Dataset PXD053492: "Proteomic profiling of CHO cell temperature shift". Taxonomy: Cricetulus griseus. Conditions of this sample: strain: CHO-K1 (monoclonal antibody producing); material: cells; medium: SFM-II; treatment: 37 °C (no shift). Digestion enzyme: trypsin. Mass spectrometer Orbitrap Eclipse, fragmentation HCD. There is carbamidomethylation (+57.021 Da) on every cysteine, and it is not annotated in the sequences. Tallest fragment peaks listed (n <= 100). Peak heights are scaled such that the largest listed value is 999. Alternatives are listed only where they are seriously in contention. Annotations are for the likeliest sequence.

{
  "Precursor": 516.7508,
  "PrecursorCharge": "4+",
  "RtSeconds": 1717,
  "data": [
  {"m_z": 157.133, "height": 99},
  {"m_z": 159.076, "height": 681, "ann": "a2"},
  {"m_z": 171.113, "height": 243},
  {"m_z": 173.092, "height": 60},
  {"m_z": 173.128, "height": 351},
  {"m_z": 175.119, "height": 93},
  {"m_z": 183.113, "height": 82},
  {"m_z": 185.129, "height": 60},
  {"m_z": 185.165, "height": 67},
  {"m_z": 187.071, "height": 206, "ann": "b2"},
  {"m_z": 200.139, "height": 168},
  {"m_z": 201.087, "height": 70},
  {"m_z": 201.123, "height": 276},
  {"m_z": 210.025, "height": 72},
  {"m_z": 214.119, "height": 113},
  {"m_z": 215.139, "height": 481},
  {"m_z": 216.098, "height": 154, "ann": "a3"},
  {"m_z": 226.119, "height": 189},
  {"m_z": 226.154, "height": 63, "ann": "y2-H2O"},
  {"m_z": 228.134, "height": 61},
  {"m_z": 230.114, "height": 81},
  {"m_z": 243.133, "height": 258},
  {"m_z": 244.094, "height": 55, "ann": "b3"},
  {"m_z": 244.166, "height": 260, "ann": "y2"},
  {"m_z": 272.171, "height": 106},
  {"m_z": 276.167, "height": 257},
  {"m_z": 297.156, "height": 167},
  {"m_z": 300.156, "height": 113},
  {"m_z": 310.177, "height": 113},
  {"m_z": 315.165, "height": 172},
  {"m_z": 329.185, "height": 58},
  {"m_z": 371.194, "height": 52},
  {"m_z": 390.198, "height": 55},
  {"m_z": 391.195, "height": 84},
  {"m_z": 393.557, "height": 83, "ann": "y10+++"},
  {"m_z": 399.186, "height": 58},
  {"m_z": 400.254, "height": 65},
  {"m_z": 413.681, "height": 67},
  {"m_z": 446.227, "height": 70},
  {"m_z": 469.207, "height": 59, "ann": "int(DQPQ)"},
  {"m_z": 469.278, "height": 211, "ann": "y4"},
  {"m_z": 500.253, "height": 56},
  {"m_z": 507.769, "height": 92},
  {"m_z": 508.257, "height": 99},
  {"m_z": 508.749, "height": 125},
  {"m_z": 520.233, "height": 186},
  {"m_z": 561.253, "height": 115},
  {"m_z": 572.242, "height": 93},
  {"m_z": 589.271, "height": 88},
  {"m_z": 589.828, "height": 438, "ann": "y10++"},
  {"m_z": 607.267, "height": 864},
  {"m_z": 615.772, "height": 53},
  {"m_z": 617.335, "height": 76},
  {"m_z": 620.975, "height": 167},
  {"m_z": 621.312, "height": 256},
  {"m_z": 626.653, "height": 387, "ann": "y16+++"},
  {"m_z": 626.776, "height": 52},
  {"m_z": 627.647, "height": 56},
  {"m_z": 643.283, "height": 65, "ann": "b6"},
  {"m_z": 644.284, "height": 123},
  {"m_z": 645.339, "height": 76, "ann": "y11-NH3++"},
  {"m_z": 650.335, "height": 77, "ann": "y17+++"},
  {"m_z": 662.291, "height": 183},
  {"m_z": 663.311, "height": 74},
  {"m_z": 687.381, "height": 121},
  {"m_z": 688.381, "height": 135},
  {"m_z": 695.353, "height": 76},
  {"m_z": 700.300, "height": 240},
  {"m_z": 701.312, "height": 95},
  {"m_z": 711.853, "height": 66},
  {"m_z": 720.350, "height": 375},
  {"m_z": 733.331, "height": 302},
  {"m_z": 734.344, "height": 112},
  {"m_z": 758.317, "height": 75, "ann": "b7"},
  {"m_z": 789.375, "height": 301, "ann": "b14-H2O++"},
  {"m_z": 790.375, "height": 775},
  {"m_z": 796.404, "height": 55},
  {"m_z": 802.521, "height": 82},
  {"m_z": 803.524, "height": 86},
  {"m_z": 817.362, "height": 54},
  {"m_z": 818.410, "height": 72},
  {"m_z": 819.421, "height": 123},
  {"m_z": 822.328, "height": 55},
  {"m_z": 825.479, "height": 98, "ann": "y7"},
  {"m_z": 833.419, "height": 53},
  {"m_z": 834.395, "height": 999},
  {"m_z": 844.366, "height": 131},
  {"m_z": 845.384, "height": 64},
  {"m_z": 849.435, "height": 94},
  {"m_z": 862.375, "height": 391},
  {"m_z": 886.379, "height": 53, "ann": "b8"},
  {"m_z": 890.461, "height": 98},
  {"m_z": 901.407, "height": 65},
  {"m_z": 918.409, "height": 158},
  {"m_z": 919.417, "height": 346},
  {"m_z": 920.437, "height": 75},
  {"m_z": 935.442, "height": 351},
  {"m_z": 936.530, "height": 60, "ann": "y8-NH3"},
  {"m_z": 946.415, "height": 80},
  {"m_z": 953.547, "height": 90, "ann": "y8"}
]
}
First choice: DAGERNDQPQQDLKPQPK, fairly confident
Elemental formula: C85H138N28O32; Theoretical neutral mass: 2063.0032 Da; Bond coverage: 10 of 17; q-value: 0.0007; Order taken from the database: E4-N6, P9-Q10, D12-K14, P15-Q16, P17-K18